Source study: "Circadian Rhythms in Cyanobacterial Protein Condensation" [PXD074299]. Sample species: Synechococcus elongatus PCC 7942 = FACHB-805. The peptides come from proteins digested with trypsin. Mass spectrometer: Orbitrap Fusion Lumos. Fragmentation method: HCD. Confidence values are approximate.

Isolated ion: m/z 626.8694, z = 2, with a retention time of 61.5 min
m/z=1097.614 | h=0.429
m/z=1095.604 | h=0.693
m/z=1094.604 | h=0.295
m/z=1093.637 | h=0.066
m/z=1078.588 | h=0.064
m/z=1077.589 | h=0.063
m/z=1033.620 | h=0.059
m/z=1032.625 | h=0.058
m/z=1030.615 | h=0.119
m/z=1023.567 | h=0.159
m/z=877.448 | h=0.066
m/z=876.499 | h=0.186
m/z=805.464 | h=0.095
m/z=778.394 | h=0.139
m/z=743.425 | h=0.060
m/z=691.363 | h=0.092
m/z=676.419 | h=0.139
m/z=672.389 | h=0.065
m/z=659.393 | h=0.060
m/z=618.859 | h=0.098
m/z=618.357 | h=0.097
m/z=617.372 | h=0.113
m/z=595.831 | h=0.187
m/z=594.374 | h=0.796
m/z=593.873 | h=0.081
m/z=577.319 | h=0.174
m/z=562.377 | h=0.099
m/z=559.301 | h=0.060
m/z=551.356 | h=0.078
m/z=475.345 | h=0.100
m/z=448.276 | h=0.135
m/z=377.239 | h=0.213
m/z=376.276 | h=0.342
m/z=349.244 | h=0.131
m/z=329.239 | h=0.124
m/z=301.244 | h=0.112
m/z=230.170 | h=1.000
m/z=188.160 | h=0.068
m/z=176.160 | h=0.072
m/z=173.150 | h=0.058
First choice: [TMT6plex]-FAENSVK[TMT6plex] 99%
Modifications: a TMT 6/10/11-plex tag on the N-terminus and a TMT 6/10/11-plex tag on K7
Formula: C51[13C]8H95N11[15N]2O16
Theoretical neutral mass: 1251.7229 Da
Intensity explained: 44%
Bonds covered: 6 of 6
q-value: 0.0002
Fragment matches: 376.28 y1 +K[TMT6plex], 475.35 y2 +V, 562.38 y3 +S, 676.42 y4 +N, 805.46 y5 +E, 876.50 y6 +A, 377.24 b1 +[TMT6plex]-F, 448.28 b2 +A, 577.32 b3 +E, 691.36 b4 +N, 778.39 b5 +S, 659.39 y4-NH3, 349.24 a1, 618.36 p-NH3^2, 230.17 whole tag, 618.86 p-NH3^2 M+1